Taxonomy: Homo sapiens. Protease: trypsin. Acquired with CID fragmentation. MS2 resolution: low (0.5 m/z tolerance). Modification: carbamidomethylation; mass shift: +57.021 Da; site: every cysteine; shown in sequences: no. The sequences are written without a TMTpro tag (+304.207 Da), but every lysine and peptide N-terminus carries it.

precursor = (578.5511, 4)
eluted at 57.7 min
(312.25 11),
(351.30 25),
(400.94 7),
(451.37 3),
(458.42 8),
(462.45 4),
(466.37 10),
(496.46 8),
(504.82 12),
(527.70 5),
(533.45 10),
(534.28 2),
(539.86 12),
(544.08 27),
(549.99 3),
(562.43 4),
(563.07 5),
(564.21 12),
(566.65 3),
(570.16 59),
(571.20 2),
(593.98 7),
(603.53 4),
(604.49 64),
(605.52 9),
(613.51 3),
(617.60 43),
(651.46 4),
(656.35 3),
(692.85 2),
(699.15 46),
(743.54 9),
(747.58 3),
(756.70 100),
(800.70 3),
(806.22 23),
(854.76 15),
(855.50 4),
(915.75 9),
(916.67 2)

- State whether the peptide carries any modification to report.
  None.

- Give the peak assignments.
  y2 +HR at 312.25, y7++ at 462.45, y8++ +Y at 544.08, y9++ +F at 617.60, y10++ +Y at 699.15, y10+++ at 466.37, y11++ +D at 756.70, y11+++ at 504.82, y12++ +V at 806.22, y13++ +P at 854.76, y13+++ at 570.16, b2 +LD at 533.45, b3 +A at 604.49, b4++ +P at 351.30, b5 +V at 800.70, b6 +D at 915.75, b7++ +Y at 539.86, b8++ +F at 613.51, b2 isotope at 534.28, b3 isotope at 605.52, b6 isotope at 916.67

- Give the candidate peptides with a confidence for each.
  LDAPVDYFYRPETQHR
Certainty: very strong
Also possible: nothing close